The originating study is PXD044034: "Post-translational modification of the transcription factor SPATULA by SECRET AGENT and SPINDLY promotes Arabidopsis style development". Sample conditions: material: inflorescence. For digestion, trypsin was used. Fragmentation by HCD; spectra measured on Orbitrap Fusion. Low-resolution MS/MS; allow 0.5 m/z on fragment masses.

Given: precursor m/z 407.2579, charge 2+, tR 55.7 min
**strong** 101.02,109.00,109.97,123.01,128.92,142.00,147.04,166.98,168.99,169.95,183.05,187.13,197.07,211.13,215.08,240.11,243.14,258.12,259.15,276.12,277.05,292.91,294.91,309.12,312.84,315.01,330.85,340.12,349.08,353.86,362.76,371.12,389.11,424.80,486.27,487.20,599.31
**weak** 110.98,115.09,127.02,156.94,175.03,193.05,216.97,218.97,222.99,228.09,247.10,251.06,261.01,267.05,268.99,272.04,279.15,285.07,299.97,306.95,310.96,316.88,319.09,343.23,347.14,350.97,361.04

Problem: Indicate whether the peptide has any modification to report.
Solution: Nope.

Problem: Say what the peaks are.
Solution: 486.27 = y4, 389.11 = y3, 276.12 = y2, 258.12 = y2-H2O, 187.13 = a2, 197.07 = b2-H2O, 215.08 = b2, 147.04 = y1, 487.20 = y4 13C, 599.31 = y5

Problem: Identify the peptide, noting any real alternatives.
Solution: ITLPLEK
Reliability: 0.99

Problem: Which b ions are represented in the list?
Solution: b2.

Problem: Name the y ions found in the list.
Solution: y1, y2, y3, y4 and y5.